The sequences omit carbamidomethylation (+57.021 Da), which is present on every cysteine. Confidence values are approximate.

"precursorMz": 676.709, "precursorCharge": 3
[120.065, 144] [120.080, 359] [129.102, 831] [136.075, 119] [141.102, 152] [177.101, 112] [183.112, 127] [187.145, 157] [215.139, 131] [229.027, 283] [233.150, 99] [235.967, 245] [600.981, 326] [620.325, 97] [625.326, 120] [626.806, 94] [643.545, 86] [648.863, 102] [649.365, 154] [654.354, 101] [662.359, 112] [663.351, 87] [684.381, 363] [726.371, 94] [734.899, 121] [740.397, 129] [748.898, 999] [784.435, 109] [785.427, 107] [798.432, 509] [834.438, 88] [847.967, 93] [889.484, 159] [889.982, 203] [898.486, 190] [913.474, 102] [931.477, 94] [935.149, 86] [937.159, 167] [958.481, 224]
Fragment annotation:
* 120.065 = y1
* 129.102 = b2++
* 215.139 = y2-H2O
* 233.150 = y2
* 648.863 = b12++
* 649.365 = b12++ isotope
* 684.381 = b13++
* 740.397 = b14-NH3++
* 748.898 = b14++
* 798.432 = b15++
* 847.967 = b16++
* 889.484 = b17-H2O++
* 889.982 = b17-NH3++
* 898.486 = b17++
Match: KKAESPVKEEAVAEVVTIT
Assignment confidence: 0.90
PTMs: none | Monoisotopic mass: 2027.1150 Da | Explained intensity: 52% | Bonds covered: 8 of 18 | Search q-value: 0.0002 | Taxon: Homo sapiens | Neutral mass: 2027.105 Da | Order not fixed by the main ion series: A3-V12

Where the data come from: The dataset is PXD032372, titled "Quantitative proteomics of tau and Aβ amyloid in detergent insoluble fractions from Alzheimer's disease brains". Sample origin: Homo sapiens. Experimental condition: material: frontal cortex; clinical group: Alzheimer's disease. The proteins had been digested by Lys-N. Mass spectrometer Orbitrap Eclipse, fragmentation HCD.